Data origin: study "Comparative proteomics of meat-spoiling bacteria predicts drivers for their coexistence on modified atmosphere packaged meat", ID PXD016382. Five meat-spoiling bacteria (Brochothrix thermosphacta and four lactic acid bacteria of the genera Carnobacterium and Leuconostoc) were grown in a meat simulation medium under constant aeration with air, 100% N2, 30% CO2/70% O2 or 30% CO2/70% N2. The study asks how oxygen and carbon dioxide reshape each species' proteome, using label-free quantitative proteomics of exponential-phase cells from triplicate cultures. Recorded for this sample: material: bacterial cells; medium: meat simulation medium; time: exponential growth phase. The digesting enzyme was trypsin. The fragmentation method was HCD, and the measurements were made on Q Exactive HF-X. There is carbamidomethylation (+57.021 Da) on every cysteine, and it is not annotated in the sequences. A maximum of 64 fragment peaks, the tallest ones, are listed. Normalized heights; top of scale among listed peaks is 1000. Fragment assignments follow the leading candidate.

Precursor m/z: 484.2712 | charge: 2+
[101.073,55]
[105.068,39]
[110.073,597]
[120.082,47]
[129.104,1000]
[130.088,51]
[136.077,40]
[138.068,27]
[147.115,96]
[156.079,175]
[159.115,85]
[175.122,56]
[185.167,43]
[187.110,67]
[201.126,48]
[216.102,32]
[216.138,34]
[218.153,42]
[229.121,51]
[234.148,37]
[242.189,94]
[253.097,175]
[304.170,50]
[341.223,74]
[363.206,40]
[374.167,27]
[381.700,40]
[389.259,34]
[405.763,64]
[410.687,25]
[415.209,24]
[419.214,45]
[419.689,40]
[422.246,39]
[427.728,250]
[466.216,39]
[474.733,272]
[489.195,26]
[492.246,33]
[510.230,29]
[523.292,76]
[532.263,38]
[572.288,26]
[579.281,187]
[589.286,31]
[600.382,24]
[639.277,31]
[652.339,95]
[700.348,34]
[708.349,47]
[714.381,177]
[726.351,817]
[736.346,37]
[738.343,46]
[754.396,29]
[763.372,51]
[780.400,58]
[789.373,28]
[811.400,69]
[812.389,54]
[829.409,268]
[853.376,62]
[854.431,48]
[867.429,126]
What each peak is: [(175.122, "y1 +R"), (363.206, "y3 +TS"), (492.246, "y4 +E"), (579.281, "y5 +S"), (726.351, "y6 +F"), (427.728, "y7++ +K"), (242.189, "b2 +IK"), (389.259, "b3 +F"), (708.349, "y6-H2O"), (419.214, "y7-NH3++"), (120.082, "F immonium")]
Match: IKFSETSR (prob. 0.99)
Monoisotopic mass: 966.5134 Da; Precursor error: +14.9 ppm; Intensity explained: 25%; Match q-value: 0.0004; Protein's organism: Carnobacterium maltaromaticum